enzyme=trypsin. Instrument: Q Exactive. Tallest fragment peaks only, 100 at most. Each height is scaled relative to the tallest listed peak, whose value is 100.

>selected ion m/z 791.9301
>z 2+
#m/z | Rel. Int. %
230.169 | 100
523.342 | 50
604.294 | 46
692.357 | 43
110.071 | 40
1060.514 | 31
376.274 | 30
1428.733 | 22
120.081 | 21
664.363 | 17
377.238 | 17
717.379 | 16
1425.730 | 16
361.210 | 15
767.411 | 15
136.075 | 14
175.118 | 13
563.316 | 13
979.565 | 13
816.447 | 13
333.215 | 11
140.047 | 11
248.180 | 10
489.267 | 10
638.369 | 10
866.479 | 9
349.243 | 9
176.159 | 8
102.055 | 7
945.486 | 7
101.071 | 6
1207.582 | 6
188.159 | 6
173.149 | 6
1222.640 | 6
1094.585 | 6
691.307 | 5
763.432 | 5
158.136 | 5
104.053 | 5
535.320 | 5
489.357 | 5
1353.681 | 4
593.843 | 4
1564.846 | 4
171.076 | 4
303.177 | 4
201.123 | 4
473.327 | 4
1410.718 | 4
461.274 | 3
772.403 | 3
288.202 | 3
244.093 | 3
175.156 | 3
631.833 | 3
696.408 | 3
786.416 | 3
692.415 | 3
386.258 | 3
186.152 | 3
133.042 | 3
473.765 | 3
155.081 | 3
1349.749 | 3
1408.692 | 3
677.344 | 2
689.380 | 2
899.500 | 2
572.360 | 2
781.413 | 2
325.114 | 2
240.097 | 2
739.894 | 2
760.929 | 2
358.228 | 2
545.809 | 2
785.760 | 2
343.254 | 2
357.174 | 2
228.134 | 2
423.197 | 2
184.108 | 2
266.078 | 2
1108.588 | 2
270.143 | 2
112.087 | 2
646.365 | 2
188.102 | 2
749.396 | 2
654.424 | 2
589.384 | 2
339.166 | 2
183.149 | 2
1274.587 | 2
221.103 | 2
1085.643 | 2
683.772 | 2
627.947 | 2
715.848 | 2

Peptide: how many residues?
9 residues long.

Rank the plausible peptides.
(tmt)-MQDLVEDFK(tmt), confident

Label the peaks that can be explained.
{"376.274": "y1", "523.342": "y2", "638.369": "y3", "767.411": "y4", "866.479": "y5", "979.565": "y6", "1094.585": "y7", "1222.640": "y8", "361.210": "b1", "489.267": "b2", "604.294": "b3", "717.379": "b4", "816.447": "b5", "945.486": "b6", "1060.514": "b7", "1207.582": "b8", "749.396": "y4-H2O", "333.215": "a1", "461.274": "a2", "689.380": "a4", "357.174": "QDL internal", "101.071": "imm. Q", "102.055": "imm. E", "104.053": "imm. M", "120.081": "imm. F", "230.169": "whole tag"}

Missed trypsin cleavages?
The peptide contains none.

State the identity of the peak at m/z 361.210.
That peak, m/z 361.210, is b1: the first residue (M), charge 1+.

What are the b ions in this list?
b1, b2, b3, b4, b5, b6, b7 and b8.